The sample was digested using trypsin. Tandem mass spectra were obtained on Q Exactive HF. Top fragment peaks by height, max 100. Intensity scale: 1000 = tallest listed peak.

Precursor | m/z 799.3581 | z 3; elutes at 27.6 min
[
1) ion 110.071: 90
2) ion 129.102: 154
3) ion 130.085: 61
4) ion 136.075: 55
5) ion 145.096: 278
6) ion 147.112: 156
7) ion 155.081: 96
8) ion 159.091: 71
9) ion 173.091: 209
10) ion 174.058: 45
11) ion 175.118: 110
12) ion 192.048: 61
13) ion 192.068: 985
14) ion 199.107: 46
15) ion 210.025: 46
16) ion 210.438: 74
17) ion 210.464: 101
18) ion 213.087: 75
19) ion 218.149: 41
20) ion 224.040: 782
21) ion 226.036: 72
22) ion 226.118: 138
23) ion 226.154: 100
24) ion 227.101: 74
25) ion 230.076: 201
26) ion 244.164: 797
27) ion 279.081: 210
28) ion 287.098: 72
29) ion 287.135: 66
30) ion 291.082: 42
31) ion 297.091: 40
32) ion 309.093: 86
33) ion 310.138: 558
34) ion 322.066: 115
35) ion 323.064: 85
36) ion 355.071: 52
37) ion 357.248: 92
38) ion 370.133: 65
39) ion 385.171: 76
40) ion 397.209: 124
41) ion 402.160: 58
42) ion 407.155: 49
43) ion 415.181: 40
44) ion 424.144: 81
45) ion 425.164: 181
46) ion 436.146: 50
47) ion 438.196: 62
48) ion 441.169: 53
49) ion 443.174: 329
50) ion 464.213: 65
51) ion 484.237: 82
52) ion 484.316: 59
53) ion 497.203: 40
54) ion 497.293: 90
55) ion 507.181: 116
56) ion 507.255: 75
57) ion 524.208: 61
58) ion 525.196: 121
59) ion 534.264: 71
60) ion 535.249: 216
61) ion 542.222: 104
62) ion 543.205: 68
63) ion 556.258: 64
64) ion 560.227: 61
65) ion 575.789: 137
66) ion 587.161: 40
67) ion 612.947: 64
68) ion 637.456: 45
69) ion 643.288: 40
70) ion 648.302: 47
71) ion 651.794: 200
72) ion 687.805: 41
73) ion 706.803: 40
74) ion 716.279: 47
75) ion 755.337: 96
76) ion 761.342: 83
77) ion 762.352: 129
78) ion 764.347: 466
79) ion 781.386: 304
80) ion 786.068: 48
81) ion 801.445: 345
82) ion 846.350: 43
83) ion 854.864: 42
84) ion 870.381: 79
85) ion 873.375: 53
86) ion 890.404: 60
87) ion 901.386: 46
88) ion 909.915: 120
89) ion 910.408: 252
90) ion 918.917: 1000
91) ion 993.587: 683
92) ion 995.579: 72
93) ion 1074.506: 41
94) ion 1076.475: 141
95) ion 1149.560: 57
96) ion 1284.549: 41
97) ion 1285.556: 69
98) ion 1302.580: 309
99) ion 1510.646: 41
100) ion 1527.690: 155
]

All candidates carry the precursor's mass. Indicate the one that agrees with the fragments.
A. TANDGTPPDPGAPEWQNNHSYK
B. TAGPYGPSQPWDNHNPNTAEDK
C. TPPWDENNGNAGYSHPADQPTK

TANDGTPPDPGAPEWQNNHSYK, labeled A.

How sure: 0.99
Ion assignments: y16^2 at 918.917, internal PPD at 310.138, y13^2 at 764.347, y10 at 1302.580, a2 at 145.096, y16-17^2 at 910.408, internal PPDPGA at 535.249, b2 at 173.091, y10^2 at 651.794, y1 at 147.112, y13 at 1527.690, y1-18 at 129.102, y8 at 1076.475, internal PGA at 226.118, y6 at 762.352, y3 at 397.209, y16-18^2 at 909.915, b6-18 at 542.222, b2-18 at 155.081, y13-18^2 at 755.337, immonium H at 110.071, y15^2 at 870.381, internal NDG at 287.098, immonium W at 159.091, y4 at 534.264, y10-17 at 1285.556, b6-17 at 543.205, b3 at 287.135, internal PPDPG at 464.213, internal PDPGA at 438.196, b6 at 560.227, y1-17 at 130.085, y7 at 890.404, b4 at 402.160, immonium Y at 136.075, y7-17 at 873.375, b5-18 at 441.169, y5 at 648.302, y3^2 at 199.107, y13-17 at 1510.646, y10-17^2 at 643.288